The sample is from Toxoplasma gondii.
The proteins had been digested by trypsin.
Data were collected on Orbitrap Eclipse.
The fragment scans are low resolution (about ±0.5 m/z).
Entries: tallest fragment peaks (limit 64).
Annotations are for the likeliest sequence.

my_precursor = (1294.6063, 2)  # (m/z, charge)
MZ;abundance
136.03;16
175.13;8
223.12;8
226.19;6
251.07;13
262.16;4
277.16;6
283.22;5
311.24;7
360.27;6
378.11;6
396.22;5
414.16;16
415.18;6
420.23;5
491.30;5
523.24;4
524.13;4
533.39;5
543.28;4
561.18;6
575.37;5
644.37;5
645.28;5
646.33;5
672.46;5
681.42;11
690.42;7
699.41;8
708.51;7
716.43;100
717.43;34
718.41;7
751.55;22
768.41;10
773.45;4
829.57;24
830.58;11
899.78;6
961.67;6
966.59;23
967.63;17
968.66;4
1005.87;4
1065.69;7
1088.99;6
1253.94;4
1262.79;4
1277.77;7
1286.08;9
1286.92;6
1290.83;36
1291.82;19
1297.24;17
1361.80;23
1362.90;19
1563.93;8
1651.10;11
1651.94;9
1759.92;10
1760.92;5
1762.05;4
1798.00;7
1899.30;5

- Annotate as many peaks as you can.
  175.13 (y1 +R); 262.16 (y2 +S); 420.23 (y4 +SA); 491.30 (y5 +A); 716.43 (y7 +PQ); 829.57 (y8 +L); 966.59 (y9 +H); 1065.69 (y10 +V); 1290.83 (y12 +PQ); 1361.80 (y13 +A); 681.42 (y13 2+); 1563.93 (y15 +SD); 1651.10 (y16 +S); 1798.00 (y17 +F); 899.78 (y17 2+); 251.07 (b2 +SY); 414.16 (b3 +Y); 561.18 (b4 +F); 690.42 (b5 +E); 1759.92 (b15); 699.41 (y7-NH3); 396.22 (b3-H2O); 543.28 (b4-H2O); 773.45 (b6-H2O); 223.12 (a2); 533.39 (a4); 136.03 (imm Y); 415.18 (b3 M+1); 717.43 (y7 M+1); 830.58 (y8 M+1); 967.63 (y9 M+1); 1291.82 (y12 M+1); 1362.90 (y13 M+1); 1651.94 (y16 M+1); 1760.92 (b15 M+1)

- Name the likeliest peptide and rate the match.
  SYYFETFSSDAPQVHLPQASASR (high)